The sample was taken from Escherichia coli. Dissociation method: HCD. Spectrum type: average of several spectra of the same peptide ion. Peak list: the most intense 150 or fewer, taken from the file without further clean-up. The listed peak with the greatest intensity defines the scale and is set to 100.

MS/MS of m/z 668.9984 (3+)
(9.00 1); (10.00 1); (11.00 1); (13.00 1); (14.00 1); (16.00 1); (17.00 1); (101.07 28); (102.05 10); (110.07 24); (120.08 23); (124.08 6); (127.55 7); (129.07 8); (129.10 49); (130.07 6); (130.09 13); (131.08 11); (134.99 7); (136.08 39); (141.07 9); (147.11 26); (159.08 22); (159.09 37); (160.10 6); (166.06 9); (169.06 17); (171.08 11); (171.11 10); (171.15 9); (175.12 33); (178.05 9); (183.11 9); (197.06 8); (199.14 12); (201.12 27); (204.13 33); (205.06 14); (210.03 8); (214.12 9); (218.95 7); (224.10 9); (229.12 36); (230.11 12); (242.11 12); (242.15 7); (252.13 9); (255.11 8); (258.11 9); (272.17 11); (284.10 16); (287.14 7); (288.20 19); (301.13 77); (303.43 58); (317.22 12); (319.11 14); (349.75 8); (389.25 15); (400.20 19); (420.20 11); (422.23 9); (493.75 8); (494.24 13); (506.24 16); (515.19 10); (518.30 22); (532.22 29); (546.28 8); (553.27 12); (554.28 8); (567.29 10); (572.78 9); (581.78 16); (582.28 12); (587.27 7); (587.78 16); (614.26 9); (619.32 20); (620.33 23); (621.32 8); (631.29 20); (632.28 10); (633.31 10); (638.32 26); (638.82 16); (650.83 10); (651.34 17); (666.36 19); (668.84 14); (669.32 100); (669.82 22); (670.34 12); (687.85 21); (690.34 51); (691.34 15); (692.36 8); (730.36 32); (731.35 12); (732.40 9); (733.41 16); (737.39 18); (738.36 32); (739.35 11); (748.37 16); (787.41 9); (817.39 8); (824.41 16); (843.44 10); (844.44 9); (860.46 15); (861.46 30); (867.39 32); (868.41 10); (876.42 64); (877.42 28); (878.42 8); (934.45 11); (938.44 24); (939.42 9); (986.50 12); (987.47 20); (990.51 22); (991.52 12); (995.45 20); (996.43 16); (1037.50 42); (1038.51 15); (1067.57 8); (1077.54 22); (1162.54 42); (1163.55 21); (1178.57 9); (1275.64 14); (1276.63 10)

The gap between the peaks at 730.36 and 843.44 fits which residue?
A difference of 113.08 is observed; it matches leucine or isoleucine (L/I), residue mass 113.08.

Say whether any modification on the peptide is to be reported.
Yes. What should be reported: oxidation on M1.

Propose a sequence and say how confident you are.
M(+15.99)GNNVVVLGTQWGDEGKGK, probability 0.99

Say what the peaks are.
876.42	y(8)
690.34	y(7)
129.10	y(1)-H2O
1162.54	y(11)
159.09	W immonium
204.13	y(2)
730.36	b(7)
532.22	b(5)
877.42	y(8) isotope
101.07	Q immonium
638.32	y(12) 2+
147.11	y(1)
518.30	y(5)
1163.55	y(11) isotope
687.85	y(13) 2+
631.29	b(6)
666.36	b(7)-CH4SO
737.39	y(14) 2+
581.78	y(11) 2+
638.82	y(12) 2+ isotope
691.34	y(7) isotope
389.25	y(4)
319.11	b(3)
1275.64	y(12)
205.06	b(2)
494.24	y(9)-NH3 2+
130.09	y(1)-NH3
553.27	y(10) 2+
582.28	y(11) 2+ isotope
1276.63	y(12) isotope
843.44	b(8)
633.31	y(6)
102.05	E immonium
515.19	b(5)-NH3
567.29	b(6)-CH4SO
632.28	b(6) isotope
614.26	b(6)-NH3
141.07	b(2)-CH4SO
844.44	b(8) isotope
692.36	y(7) 2nd isotope
878.42	y(8) 2nd isotope
255.11	b(3)-CH4SO
160.10	W immonium isotope

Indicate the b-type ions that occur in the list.
b2, b3, b5, b6, b7 and b8.

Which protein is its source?
Adenylosuccinate synthetase (purA, P0A7D4), residues 1 to 19.

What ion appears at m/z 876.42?
The peak at m/z 876.42 comes from y(8), that is, the last 8 residues (WGDEGKGK), charge 1+.

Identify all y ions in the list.
y1, y2, y4, y5, y6, y7, y8, y10, y11, y12, y13 and y14.